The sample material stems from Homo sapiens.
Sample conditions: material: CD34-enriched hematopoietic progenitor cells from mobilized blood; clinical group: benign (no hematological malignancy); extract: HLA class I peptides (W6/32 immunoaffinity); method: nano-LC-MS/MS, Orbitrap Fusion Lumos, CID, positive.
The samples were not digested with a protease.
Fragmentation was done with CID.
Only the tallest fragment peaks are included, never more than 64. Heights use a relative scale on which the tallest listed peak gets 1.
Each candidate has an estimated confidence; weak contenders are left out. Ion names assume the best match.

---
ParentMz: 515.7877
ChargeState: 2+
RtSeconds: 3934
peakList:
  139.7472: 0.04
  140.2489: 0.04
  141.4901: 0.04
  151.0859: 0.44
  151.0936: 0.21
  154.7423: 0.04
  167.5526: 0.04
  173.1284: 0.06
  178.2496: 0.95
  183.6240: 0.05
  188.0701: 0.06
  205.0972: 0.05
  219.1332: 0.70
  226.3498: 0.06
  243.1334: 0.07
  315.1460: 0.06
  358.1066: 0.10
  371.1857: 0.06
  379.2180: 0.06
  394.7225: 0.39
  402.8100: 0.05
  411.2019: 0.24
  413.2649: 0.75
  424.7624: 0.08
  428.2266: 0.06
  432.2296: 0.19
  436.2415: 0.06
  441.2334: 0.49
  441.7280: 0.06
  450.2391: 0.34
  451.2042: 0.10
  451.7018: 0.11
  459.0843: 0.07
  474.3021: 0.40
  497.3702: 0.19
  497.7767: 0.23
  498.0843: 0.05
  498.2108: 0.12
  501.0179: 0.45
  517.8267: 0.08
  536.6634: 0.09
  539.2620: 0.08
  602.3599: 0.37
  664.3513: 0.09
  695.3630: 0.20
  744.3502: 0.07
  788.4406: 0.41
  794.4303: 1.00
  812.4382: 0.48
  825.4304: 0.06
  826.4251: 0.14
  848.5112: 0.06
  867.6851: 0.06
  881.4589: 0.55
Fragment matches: y2 +SL 219.1332, y4 +RV 474.3021, y5 +Q 602.3599, y6 +W 788.4406, y6²⁺ 394.7225, b2 +EL 243.1334, b6 812.4382, b7²⁺ +S 450.2391, b3-H2O 411.2019, b4-H2O 539.2620, b5-H2O 695.3630, b6-H2O 794.4303, b7-H2O 881.4589, b7-H2O²⁺ 441.2334, b7-NH3²⁺ 441.7280, internal WQ 315.1460, internal LWQ 428.2266
Candidates: {"ELWQRVSL": "99%"}
Modifications: none; Molecular formula: C47H75N13O13; Matched intensity: 52%; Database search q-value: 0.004; Protein: Zinc finger SWIM domain-containing protein 8 (ZSWIM8, A7E2V4); Protein's organism: Homo sapiens; Neutral mass: 1029.561 Da